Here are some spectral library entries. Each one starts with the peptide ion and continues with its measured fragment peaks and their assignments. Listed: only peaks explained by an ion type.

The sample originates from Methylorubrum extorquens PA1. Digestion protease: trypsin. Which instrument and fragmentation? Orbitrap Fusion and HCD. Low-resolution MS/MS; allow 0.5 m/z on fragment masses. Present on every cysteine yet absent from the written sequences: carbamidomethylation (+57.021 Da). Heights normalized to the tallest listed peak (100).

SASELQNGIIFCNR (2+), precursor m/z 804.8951
596.23:100 = y4
709.39:84 = y5
993.51:77 = y8
449.16:53 = y3
879.59:39 = y7
357.18:32 = b4-H2O
1121.67:31 = y9
470.17:27 = b5-H2O
375.09:25 = b4
597.20:22 = y4 M+1
994.54:22 = y8 M+1
159.12:21 = b2
175.17:21 = y1
710.46:17 = y5 M+1
289.05:16 = y2
822.46:15 = y6
1104.50:15 = y9-NH3
460.34:15 = a5
228.02:14 = b3-H2O
1234.70:11 = y10
561.35:11 = y9 2+
488.16:10 = b5
713.29:10 = b7-NH3
Est. probability: 99%

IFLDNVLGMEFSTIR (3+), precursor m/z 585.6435
623.42:100 = y5
940.63:100 = y8
752.47:66 = y6
476.13:51 = y4
233.15:30 = a2
702.43:26 = b6
120.26:22 = immonium F
941.59:19 = y8 M+1
624.46:19 = y5 M+1
442.08:18 = y7 2+
685.45:18 = b6-NH3
603.25:16 = b5
175.10:16 = y1
261.10:15 = b2
389.23:14 = y3
883.55:14 = y7
753.36:13 = y6 M+1
1053.61:12 = y9
872.51:10 = b8
884.69:6 = y7 M+1
Est. probability: 99%

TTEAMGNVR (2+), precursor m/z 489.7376
647.36:100 = y6
776.43:97 = y7
445.21:81 = y4
175.10:68 = y1 or a2
576.30:64 = y5
203.02:45 = b2
185.02:44 = b2-H2O
157.12:38 = y1-H2O
314.08:31 = b3-H2O
777.51:30 = y7 M+1
648.39:23 = y6 M+1
481.07:14 = prec-H2O 2+
385.21:12 = b4-H2O
430.23:10 = y8-H2O 2+
758.43:10 = y7-H2O
577.27:10 = y5 M+1
288.62:10 = y5 2+
446.19:9 = y4 M+1
332.14:8 = b3
388.22:7 = y3
403.12:7 = b4
274.14:5 = y2
Est. probability: 99%